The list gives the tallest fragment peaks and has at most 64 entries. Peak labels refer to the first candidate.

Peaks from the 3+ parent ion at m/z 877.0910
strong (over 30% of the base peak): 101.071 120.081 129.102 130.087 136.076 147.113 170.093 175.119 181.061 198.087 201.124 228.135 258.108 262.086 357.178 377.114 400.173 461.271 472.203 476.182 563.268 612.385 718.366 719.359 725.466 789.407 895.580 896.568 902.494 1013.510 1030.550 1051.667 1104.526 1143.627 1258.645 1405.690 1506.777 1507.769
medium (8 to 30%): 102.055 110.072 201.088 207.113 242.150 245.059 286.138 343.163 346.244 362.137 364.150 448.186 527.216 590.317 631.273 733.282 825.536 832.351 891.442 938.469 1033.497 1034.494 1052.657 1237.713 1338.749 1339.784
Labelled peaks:
147.113: y1 +K
346.244: y3 +AK
461.271: y4 +D
590.317: y5 +E
718.366: y6 +Q
789.407: y7 +A
902.494: y8 +L
1030.550: y9 +Q
1143.627: y10 +L
1506.777: y13 +TFD
1013.510: y17++
262.086: b2 +NM[Oxidation]
377.114: b3 +D
476.182: b4 +V
733.282: b6 +QE
832.351: b7 +V
129.102: y1-H2O
130.087: y1-NH3
198.087: b2-CH4SO
245.059: b2-NH3
448.186: a4
343.163: DVQ internal
357.178: VQE internal
362.137: M[Oxidation]DV internal
364.150: TFD internal
472.203: DVQE internal
527.216: YTFD internal
101.071: Q immonium
102.055: E immonium
120.081: F immonium
136.076: Y immonium
1507.769: y13 isotope
Peptide: NM[Oxidation]DVQEVQYTFDLQLAQEDAKK (confidence 0.99)
Elemental formula: C113H177N29O41S
Calculated monoisotopic mass: 2628.2377 Da
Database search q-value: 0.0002
Source protein: G/T mismatch-specific thymine DNA glycosylase (TDG, Q13569)
Observed mass: 2628.251 Da
Order not fixed by the main ion series: N1-M2, Q8-Y9, T10-D12, A20-K21
Probable co-eluting peptide: FSLDGEAWQGVSEEAK, 2+, precursor 876.91. Ions: y5 563.268, y7 719.359, y9 1033.497, y10 1104.526

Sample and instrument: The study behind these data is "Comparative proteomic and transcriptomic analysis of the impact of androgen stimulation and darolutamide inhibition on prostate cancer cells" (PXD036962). The biological material was derived from Homo sapiens. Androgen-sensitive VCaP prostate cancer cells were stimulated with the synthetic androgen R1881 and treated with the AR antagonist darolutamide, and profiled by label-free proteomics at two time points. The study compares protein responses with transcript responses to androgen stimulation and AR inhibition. Recorded for this sample: strain: VCaP; material: prostate cancer cell line. Digestion enzyme: trypsin. These are HCD spectra acquired on Q Exactive Plus.